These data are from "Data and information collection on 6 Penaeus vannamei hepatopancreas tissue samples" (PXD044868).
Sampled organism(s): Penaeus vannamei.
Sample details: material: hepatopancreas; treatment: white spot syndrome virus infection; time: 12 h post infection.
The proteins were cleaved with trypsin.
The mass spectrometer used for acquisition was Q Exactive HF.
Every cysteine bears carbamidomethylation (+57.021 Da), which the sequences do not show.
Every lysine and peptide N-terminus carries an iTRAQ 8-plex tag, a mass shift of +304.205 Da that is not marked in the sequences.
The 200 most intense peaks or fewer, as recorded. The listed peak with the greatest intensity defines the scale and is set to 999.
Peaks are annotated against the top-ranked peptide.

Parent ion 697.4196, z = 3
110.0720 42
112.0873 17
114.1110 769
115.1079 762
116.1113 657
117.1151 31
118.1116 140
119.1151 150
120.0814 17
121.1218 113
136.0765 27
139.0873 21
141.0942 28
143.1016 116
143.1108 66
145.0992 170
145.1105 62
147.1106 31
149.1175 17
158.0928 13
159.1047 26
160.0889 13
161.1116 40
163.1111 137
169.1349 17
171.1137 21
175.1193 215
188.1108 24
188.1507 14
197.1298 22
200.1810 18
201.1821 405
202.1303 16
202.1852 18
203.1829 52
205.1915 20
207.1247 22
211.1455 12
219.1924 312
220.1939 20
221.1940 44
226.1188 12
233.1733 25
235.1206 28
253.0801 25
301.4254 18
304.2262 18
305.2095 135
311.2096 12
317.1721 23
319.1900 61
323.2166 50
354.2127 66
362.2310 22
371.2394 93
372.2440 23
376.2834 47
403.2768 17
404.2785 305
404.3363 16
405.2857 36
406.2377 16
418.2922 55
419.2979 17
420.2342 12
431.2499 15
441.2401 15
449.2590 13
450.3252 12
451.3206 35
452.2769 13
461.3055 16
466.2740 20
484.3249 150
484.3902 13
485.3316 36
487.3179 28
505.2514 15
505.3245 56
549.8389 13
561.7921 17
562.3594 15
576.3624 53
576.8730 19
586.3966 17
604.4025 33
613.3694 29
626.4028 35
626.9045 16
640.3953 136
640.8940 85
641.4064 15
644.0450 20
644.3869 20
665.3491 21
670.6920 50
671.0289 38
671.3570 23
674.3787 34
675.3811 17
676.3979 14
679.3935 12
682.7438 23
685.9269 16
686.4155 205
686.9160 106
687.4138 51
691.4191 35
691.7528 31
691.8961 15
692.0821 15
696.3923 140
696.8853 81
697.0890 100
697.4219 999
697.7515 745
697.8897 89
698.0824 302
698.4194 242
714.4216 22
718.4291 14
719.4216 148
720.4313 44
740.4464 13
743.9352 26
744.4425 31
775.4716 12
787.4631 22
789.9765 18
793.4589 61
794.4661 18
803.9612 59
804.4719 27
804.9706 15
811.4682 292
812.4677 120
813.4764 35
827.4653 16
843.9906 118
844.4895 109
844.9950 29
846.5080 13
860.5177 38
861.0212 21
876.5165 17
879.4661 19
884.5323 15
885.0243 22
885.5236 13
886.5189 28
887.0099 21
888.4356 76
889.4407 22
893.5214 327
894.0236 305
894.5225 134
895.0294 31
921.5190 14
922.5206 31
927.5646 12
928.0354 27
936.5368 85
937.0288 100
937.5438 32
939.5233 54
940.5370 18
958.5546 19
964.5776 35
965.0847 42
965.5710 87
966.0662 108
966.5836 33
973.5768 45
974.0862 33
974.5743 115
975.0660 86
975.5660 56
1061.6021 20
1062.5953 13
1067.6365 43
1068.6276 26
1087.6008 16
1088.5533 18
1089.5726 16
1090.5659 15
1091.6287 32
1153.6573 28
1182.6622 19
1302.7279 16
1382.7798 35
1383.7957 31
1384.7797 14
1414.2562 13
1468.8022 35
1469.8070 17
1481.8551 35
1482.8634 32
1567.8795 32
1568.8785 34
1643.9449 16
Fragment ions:
- y1, 175.1193
- y3, 371.2394
- y4, 484.3249
- y5, 613.3694
- y6, 714.4216
- y7, 811.4682
- y7²⁺, 406.2377
- y8, 939.5233
- y9²⁺, 686.4155
- y10²⁺, 743.9352
- y11²⁺, 793.4589
- y12²⁺, 843.9906
- b1, 404.2785
- b2, 505.3245
- b3, 604.4025
- b4, 719.4216
- b5²⁺, 576.3624
- b6²⁺, 640.3953
- b9²⁺, 803.9612
- b10²⁺, 860.5177
- b12²⁺, 958.5546
- y1-NH3, 158.0928
- y3-NH3, 354.2127
- y8-H2O, 921.5190
- y11-H2O, 1567.8795
- y11-NH3, 1568.8785
- b2-H2O, 487.3179
- b3-H2O, 586.3966
- a1, 376.2834
- precursor-H2O³⁺, 691.4191
- precursor³⁺, 697.4219
- immonium R-NH3, 112.0873
- tag reporter, 114.1110
- tag reporter, 115.1079
- tag reporter, 116.1113
- tag reporter, 117.1151
- tag reporter, 118.1116
- tag reporter, 119.1151
- tag reporter, 121.1218
- y3+i, 372.2440
- b1+i, 405.2857
- y4+i, 485.3316
- b6²⁺+i, 640.8940
- y9²⁺+i, 686.9160
- y9²⁺+2i, 687.4138
- precursor-H2O³⁺+i, 691.7528
- precursor-H2O³⁺+2i, 692.0821
- precursor³⁺+i, 697.7515
- precursor³⁺+2i, 698.0824
- precursor³⁺+3i, 698.4194
- b4+i, 720.4313
- y10²⁺+i, 744.4425
- y7+i, 812.4677
- y7+2i, 813.4764
- y12²⁺+i, 844.4895
- y12²⁺+2i, 844.9950
- b10²⁺+i, 861.0212
Possible identities:
1) VTVDKQPTELPVR	0.99
Elemental formula: C79[13C]14H160N24[15N]2O27
Theoretical neutral mass: 2089.2357 Da
Explained intensity: 57%
Bonds covered: 11 of 12
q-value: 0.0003
From protein: VWFD domain-containing protein (C7M84_007464, A0A3R7PQM9)
Taxon: Penaeus vannamei